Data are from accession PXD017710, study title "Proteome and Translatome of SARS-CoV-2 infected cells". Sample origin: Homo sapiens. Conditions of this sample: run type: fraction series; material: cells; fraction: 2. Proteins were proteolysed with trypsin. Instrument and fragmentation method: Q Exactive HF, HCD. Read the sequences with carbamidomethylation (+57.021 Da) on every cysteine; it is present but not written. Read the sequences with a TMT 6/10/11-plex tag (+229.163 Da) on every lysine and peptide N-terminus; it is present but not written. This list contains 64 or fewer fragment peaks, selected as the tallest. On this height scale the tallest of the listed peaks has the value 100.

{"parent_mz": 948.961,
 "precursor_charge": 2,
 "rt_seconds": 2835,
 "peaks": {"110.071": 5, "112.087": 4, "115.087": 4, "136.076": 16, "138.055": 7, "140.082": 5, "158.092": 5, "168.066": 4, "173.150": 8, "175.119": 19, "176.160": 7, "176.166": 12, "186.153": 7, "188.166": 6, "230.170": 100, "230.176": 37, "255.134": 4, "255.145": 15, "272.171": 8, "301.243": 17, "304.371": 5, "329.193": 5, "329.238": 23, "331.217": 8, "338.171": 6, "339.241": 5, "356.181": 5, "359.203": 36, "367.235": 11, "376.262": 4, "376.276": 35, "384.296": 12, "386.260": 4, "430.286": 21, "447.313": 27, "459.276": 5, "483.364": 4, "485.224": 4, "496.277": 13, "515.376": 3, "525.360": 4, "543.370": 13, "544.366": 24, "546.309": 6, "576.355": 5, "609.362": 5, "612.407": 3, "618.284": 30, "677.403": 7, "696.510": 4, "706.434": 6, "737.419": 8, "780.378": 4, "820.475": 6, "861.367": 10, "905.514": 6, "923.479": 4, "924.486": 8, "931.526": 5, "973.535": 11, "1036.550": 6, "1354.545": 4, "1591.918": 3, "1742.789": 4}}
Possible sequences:
#1 VTLYNTDQDGSDSPR: confident, 99%
Formula: C76[13C]4H126N21[15N]O31; Calculated mass: 1895.9064 Da; Explained intensity: 48%; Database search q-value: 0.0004; Neutral mass: 1895.907 Da; Residues the ladder does not order: T6-D7, Q8-D9, G10-D12
Annotated peaks: tag ion at 230.170; y3 at 359.203; y6 at 618.284; b1 at 329.238; b2 at 430.286; y1 at 175.119; a1 at 301.243; imm Y at 136.076; y2-NH3 at 255.145; b3 at 543.370; y8 at 861.367; y2 at 272.171; b4 at 706.434; b7 at 1036.550; b5 at 820.475; y1-NH3 at 158.092; imm R-NH3 at 112.087; b3-H2O at 525.360; y12 at 1354.545; a3 at 515.376